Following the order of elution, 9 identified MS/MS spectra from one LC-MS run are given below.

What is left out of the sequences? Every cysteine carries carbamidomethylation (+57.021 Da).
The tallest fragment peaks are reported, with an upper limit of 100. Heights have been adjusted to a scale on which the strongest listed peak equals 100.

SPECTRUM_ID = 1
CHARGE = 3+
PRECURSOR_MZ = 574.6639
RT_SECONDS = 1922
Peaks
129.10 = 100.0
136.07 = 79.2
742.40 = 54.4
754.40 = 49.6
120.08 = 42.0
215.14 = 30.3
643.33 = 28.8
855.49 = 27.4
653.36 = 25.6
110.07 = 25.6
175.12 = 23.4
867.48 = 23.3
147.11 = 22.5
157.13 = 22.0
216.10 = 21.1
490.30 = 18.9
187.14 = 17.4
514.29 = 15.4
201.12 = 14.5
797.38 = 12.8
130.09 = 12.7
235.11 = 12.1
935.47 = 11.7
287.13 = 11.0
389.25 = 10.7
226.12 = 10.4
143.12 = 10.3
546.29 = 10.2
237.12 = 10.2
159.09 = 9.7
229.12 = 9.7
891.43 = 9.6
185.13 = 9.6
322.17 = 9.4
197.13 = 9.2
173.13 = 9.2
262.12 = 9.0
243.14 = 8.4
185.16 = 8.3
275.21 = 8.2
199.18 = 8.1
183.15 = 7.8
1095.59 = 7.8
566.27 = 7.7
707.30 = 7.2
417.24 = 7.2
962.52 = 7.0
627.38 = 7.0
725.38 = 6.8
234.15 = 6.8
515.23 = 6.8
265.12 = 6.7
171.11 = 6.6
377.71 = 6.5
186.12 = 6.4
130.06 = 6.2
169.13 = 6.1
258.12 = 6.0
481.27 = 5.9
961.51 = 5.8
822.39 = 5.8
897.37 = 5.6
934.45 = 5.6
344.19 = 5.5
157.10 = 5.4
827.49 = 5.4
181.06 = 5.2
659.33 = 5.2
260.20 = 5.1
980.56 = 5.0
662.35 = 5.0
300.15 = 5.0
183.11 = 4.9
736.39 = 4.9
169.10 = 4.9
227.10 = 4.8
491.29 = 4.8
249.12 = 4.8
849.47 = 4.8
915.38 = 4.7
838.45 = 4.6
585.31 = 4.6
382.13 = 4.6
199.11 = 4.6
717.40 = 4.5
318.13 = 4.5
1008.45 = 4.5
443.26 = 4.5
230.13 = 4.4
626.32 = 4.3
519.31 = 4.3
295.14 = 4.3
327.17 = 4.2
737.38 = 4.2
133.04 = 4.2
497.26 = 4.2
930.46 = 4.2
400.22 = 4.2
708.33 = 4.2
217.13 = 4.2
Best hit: KVSQALDILTYTNKK (0.99)
Peak labels: y1-H2O 129.10; y1-NH3 130.09; immonium Y 136.07; y1 147.11; y2 275.21; SQA internal 287.13; ALD internal 300.15; TNK internal 344.19; y6^2+ 377.71; y3 389.25; SQAL internal 400.22; b4 443.26; y4 490.30; b5-NH3 497.26; b5 514.29; b6 627.38; y5 653.36; b7-NH3 725.38; y6-H2O 736.39; y6-NH3 737.38; b7 742.40; y6 754.40; a8 827.49; b8-NH3 838.45; y7-H2O 849.47; b8 855.49; y7 867.48; y8 980.56; y9 1095.59
Another precursor seems to contribute: AIEDHFDSYPELER/3 at m/z 574.27, with y1 175.12; b2 185.13; y3 417.24; y4 546.29; y5 643.33; b8 915.38; y8 1008.45

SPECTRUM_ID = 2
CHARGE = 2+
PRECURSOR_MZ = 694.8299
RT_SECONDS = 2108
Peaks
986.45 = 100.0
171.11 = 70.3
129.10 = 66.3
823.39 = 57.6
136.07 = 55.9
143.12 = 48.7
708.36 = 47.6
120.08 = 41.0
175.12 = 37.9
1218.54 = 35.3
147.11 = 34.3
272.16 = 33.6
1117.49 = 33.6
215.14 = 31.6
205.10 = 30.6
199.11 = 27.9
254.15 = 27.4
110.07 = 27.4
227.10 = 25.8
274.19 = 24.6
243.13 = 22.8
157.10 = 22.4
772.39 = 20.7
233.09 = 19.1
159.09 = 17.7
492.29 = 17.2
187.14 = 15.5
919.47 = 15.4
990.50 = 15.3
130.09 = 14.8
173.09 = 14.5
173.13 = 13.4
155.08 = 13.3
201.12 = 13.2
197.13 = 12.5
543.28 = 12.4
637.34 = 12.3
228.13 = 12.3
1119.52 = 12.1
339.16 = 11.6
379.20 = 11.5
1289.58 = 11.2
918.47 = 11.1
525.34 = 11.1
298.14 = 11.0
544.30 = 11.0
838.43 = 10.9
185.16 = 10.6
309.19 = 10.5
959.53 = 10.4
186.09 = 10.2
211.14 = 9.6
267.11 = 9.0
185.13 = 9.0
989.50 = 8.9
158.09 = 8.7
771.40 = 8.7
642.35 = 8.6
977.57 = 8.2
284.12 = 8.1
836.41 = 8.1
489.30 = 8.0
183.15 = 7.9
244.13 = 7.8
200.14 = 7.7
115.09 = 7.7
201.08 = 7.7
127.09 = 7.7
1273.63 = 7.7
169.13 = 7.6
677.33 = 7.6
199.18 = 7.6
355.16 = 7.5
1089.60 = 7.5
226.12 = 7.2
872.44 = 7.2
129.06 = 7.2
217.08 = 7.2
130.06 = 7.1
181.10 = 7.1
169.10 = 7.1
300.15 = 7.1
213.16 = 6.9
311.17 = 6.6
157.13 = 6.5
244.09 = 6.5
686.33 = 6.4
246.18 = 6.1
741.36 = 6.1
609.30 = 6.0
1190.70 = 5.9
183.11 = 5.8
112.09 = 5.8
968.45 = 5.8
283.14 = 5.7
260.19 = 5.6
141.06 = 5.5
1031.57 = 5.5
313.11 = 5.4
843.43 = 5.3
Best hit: VATMYDSELGFR (0.99)
Peak labels: immonium R-NH3 112.09; immonium F 120.08; immonium Y 136.07; a2 143.12; y1-NH3 158.09; b2 171.11; y1 175.12; b3-H2O 254.15; b3 272.16; ELG internal 300.15; y3 379.20; y4 492.29; y6 708.36; y7 823.39; y8-H2O 968.45; y8 986.45; y9 1117.49; y10 1218.54; y11 1289.58

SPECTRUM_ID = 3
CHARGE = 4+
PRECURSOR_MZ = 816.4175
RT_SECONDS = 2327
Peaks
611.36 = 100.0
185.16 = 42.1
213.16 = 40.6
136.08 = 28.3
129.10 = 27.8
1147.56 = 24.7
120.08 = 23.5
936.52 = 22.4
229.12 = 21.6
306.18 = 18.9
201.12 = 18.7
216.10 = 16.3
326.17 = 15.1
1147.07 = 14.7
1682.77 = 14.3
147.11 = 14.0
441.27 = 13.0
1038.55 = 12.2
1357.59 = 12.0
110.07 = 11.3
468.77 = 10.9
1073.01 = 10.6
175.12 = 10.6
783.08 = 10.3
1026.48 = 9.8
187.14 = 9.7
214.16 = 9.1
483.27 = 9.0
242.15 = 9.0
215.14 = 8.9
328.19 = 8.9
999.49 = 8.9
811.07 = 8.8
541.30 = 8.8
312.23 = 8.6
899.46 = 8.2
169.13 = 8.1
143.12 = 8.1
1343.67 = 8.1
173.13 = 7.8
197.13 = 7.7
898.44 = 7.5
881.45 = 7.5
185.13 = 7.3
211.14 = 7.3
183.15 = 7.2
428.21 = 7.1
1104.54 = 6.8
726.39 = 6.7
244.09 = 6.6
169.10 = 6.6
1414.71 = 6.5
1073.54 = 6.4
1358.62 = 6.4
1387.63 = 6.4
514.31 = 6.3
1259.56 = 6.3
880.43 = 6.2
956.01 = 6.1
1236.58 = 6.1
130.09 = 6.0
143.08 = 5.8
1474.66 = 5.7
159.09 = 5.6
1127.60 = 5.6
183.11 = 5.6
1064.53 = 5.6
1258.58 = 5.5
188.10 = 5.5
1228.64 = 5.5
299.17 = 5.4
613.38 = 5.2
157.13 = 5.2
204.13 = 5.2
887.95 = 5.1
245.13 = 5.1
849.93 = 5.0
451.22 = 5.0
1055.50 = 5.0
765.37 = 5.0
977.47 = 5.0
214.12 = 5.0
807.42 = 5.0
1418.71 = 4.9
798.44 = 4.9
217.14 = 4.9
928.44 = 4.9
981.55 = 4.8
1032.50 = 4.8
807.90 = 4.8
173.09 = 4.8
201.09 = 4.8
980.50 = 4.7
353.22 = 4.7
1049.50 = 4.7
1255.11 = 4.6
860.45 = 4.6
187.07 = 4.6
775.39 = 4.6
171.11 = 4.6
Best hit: VIVEVNTSQPVELEGMHDSYVPLDPPNRK (0.90)
Peak labels: immonium H 110.07; y1-H2O 129.10; y1-NH3 130.09; immonium Y 136.08; y1 147.11; a2 185.16; b2 213.16; y5^2+ 306.18; b3 312.23; PVE internal 326.17; VEV internal 328.19; b4 441.27; y8^2+ 468.77; y4 514.31; y5 611.36; y6 726.39; y8 936.52; y20^2+ 1147.07; y20^2+ 13C 1147.56

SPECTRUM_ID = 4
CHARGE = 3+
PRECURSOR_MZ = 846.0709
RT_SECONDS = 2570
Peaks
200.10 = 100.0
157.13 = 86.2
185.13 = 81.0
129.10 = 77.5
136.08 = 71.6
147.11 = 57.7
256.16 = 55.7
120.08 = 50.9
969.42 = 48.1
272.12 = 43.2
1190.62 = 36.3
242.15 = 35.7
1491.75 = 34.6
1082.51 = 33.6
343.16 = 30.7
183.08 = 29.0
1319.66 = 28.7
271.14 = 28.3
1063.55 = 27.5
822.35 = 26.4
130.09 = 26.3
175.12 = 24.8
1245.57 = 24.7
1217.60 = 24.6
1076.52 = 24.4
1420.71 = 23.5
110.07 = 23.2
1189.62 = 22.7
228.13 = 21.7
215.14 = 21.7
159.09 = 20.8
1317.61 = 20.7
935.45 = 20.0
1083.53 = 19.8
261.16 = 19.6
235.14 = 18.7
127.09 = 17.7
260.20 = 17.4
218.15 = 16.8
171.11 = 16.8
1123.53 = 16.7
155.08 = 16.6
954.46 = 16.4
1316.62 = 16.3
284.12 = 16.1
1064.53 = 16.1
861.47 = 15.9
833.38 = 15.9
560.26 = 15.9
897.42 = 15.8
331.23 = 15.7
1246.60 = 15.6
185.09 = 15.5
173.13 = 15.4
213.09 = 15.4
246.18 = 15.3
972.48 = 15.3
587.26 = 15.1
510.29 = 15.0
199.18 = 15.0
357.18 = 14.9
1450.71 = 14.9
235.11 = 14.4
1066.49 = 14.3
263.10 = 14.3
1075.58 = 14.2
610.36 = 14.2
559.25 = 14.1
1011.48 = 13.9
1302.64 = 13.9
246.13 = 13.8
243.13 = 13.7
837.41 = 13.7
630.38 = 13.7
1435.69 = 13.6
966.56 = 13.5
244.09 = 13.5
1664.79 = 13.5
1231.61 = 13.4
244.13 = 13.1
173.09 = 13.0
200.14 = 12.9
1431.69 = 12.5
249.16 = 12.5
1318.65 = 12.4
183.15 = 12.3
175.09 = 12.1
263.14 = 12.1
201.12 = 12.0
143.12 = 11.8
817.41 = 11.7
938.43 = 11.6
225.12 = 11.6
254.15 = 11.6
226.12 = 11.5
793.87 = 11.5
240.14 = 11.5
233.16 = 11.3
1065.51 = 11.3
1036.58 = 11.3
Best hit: ALAMENLEASADEQKYFDYTVK (0.90)
Peak labels: immonium F 120.08; y1-H2O 129.10; y1-NH3 130.09; immonium Y 136.08; y1 147.11; a2 157.13; b2 185.13; y2 246.18; b3 256.16; ENL internal 357.18; y4 510.29; y15^2+ 897.42; y7 935.45; y8 1063.55; y18-H2O^2+ 1066.49; b11-H2O 1083.53; y10-H2O 1302.64; y11 1435.69; y14 1664.79

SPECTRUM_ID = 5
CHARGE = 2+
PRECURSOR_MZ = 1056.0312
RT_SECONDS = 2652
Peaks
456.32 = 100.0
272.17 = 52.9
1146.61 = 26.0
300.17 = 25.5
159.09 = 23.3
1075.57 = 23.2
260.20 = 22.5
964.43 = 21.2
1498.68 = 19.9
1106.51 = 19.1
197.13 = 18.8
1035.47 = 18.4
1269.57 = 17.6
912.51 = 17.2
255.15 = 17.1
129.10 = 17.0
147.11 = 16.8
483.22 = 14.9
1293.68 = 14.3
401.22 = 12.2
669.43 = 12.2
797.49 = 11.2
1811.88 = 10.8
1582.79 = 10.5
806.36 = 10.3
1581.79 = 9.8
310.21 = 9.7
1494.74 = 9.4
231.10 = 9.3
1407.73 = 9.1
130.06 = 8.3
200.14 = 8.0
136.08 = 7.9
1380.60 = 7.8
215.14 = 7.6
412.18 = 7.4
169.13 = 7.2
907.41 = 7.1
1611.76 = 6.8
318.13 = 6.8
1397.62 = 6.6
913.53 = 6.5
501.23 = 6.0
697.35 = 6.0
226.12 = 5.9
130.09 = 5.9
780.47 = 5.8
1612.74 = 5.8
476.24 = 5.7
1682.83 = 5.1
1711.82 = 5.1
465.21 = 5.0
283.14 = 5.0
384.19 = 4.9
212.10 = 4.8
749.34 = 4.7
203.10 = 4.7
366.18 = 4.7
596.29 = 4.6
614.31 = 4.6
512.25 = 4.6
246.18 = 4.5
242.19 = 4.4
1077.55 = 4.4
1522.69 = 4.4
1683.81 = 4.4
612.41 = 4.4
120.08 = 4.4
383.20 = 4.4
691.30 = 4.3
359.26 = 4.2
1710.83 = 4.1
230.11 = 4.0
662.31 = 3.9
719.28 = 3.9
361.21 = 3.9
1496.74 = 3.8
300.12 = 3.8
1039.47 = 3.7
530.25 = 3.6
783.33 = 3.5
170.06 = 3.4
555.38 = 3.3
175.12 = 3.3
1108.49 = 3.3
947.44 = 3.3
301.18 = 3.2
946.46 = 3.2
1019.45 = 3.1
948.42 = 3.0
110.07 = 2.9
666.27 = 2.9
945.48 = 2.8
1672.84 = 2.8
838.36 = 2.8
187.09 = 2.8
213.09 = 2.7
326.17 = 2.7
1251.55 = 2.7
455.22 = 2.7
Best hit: WLTESSNFAYDQGGVPVLK (0.99)
Peak labels: immonium F 120.08; y1-H2O 129.10; y1-NH3 130.09; immonium Y 136.08; y1 147.11; immonium W 159.09; VP-CO internal 169.13; VP internal 197.13; TE-CO internal 203.10; TE-H2O internal 213.09; LT internal 215.14; TE internal 231.10; y2-H2O 242.19; y2 260.20; a2 272.17; TES-H2O internal 300.12; b2 300.17; PVL internal 310.21; TES internal 318.13; y3 359.26; b3-H2O 383.20; b3 401.22; y4 456.32; b4-H2O 512.25; b4 530.25; y5 555.38; y6 612.41; y7 669.43; y8 797.49; y9 912.51; b8-NH3 948.42; b9-NH3 1019.45; y10 1075.57; y11 1146.61; y12 1293.68; y13 1407.73; y14 1494.74; y15 1581.79; y15 13C 1582.79; y16 1710.83; y16 13C 1711.82; y17 1811.88

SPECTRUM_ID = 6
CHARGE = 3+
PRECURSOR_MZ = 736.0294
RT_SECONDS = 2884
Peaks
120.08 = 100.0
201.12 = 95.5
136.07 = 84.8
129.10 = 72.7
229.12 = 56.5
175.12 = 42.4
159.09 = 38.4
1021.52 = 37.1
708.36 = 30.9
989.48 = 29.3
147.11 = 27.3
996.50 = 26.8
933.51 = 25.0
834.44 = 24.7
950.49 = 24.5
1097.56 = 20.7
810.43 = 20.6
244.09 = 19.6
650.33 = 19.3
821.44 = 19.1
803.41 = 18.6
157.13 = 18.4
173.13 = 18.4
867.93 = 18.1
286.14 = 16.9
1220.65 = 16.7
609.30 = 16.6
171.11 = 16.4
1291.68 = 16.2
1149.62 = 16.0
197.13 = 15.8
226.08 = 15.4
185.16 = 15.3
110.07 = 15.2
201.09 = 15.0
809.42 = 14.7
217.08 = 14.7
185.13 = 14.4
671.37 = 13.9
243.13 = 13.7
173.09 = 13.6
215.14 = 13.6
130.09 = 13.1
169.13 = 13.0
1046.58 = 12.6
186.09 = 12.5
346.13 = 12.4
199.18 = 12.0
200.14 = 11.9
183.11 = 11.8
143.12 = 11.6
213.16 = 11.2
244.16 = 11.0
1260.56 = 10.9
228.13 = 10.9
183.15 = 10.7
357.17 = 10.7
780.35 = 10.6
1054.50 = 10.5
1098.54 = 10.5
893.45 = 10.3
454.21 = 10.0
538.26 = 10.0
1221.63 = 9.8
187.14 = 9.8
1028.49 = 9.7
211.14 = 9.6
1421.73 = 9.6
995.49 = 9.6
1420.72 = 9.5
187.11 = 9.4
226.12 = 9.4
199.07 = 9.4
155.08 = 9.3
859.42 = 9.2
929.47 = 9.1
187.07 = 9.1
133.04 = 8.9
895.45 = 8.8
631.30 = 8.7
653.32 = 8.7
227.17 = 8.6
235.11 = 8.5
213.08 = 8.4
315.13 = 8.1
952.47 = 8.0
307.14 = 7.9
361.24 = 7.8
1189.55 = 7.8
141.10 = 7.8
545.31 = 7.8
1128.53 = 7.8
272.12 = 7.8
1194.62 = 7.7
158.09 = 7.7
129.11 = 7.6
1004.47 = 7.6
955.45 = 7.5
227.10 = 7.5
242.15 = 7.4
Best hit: VEGWENAEAAKAEIVASFER (0.99)
Peak labels: immonium F 120.08; immonium R 129.11; y1-NH3 158.09; immonium W 159.09; y1 175.12; a2 201.12; y3^2+ 226.12; b2 229.12; AEA internal 272.12; b3 286.14; ENA internal 315.13; b4-H2O 454.21; y4 538.26; y5 609.30; y6 708.36; y15^2+ 803.41; y7 821.44; y16-NH3^2+ 859.42; y16^2+ 867.93; y8 950.49; y18^2+ 989.48; y9 1021.52; y10 1149.62; y11 1220.65; y12 1291.68; y13 1420.72; y13 13C 1421.73

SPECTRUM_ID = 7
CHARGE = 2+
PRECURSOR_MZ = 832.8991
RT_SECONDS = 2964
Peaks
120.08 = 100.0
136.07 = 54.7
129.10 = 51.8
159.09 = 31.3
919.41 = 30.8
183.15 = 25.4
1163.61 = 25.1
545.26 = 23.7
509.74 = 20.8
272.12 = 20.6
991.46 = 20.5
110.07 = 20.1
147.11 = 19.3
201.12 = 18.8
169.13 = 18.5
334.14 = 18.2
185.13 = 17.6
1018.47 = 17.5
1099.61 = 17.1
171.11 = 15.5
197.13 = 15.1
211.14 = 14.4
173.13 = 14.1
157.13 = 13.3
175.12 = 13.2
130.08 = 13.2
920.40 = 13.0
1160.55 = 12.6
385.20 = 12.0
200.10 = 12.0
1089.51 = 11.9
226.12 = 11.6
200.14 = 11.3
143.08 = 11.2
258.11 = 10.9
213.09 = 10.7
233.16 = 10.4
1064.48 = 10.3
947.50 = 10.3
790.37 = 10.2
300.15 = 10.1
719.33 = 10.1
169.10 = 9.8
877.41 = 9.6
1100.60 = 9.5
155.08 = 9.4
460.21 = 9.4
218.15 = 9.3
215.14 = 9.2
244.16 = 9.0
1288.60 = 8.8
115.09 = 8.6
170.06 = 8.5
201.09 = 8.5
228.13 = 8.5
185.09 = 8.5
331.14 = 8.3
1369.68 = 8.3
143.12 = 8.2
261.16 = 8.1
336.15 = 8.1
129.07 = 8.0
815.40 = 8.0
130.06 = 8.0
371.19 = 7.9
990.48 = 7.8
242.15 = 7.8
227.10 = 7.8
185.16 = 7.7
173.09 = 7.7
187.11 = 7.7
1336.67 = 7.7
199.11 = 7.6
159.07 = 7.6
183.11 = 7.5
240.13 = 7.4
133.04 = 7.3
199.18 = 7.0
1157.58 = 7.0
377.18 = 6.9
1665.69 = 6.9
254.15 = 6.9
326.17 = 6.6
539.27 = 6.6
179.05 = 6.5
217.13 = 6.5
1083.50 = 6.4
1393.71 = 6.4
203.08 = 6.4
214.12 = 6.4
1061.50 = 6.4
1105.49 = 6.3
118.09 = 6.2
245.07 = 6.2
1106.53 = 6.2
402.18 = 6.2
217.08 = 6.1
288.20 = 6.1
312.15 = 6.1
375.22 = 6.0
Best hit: KQEDFAAEVAAQMAGV (0.99)
Peak labels: y1 118.09; immonium F 120.08; y3-H2O 228.13; b2-NH3 240.13; VAA internal 242.15; AAE internal 272.12; AEV internal 300.15; AQM internal 331.14; DFA internal 334.14; AAEV internal 371.19; y4 377.18; AAQM internal 402.18; b8^2+ 460.21; b9^2+ 509.74; b10^2+ 545.26; b6 719.33; b7 790.37; b8 919.41; a9 990.48; b9 1018.47; b10 1089.51; b11 1160.55; b12 1288.60

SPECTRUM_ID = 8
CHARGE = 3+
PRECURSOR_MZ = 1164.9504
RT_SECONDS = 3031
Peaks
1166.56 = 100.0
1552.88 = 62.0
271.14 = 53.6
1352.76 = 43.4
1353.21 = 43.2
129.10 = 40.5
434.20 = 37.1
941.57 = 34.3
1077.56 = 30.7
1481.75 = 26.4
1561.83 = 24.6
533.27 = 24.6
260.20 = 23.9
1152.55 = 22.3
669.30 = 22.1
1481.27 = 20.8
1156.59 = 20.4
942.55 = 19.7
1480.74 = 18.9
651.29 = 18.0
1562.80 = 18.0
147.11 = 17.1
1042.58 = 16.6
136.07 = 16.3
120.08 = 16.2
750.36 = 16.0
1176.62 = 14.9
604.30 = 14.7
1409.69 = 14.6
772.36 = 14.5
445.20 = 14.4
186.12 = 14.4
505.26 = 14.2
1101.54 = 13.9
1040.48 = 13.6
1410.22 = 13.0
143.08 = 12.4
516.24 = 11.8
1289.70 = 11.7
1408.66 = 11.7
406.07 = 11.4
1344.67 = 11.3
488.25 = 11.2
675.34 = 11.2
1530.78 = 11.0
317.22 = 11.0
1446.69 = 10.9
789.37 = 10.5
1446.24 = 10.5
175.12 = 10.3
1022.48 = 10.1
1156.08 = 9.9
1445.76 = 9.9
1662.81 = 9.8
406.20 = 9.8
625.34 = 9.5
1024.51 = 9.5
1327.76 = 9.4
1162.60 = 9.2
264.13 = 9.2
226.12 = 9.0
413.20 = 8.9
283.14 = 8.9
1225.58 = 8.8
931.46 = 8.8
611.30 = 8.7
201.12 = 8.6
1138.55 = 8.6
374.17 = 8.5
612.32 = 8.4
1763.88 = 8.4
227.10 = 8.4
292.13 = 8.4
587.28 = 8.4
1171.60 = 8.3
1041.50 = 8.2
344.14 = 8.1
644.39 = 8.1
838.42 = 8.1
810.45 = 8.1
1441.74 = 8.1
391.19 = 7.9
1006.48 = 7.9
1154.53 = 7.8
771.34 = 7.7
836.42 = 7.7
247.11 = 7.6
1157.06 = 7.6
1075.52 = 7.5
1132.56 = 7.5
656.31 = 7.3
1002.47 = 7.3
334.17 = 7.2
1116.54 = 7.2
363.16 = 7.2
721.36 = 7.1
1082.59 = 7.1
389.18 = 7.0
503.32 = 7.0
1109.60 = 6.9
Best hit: AAQYVAANPGQVCPAKWQPGAATLTPSLDLVGKI (0.90)
Peak labels: immonium Y 136.07; b2 143.08; PGA internal 226.12; y2 260.20; b3 271.14; ANP internal 283.14; y3 317.22; YVA internal 334.17; QYV internal 391.19; a4 406.20; b4 434.20; b5-NH3 516.24; b5 533.27; b6-NH3 587.28; b6 604.30; y6 644.39; b7 675.34; b8-NH3 772.36; b8 789.37; y9 941.57; b12-H2O 1152.55; y13 1327.76; b30-NH3^2+ 1530.78; y16 1552.88

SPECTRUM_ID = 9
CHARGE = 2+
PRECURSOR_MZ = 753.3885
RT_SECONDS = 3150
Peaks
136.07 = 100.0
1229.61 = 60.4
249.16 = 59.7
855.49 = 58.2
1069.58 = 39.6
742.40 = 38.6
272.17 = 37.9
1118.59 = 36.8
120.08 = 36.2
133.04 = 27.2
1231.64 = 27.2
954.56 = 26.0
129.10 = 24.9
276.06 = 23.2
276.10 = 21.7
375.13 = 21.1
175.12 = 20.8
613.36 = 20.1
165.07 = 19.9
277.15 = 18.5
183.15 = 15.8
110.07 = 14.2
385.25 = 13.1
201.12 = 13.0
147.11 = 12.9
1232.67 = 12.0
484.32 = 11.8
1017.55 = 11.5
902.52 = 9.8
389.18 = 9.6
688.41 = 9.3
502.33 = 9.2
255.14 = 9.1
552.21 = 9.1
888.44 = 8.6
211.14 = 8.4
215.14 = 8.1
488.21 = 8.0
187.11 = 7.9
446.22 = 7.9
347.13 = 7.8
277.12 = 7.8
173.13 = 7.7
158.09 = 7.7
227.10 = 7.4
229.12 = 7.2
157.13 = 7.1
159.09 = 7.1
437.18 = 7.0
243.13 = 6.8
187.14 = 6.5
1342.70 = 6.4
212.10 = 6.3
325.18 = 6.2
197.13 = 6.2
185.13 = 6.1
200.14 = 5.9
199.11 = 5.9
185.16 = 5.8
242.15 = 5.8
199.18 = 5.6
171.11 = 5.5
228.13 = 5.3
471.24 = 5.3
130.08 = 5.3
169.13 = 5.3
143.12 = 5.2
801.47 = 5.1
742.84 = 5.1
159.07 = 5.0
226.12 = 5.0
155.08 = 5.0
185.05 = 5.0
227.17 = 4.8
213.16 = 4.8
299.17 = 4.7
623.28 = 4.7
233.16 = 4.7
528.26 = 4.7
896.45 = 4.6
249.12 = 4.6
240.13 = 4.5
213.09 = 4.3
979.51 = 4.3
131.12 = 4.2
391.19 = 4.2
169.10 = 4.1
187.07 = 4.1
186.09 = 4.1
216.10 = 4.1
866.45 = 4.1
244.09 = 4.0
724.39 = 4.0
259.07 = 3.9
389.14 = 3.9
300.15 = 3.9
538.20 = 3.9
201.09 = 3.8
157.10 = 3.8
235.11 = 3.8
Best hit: YLCDVLEEVIPR (0.99)
Peak labels: immonium C(cam) 133.04; immonium Y 136.07; y1-NH3 158.09; y1 175.12; IP-CO internal 183.15; VL-CO internal 185.16; EV-CO internal 201.12; IP internal 211.14; VL internal 213.16; LE-CO internal 215.14; EV internal 229.12; LE internal 243.13; a2 249.16; y2-NH3 255.14; y2 272.17; CD internal 276.06; b2 277.15; CDV internal 375.13; y3 385.25; b3 437.18; VLEE internal 471.24; y4 484.32; LCDV internal 488.21; b4 552.21; y5 613.36; y6-H2O 724.39; y6 742.40; y7 855.49; y8 954.56; y9 1069.58; y10 1229.61; y11 1342.70

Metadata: Protease: trypsin. These are HCD spectra acquired on Orbitrap Exploris 480.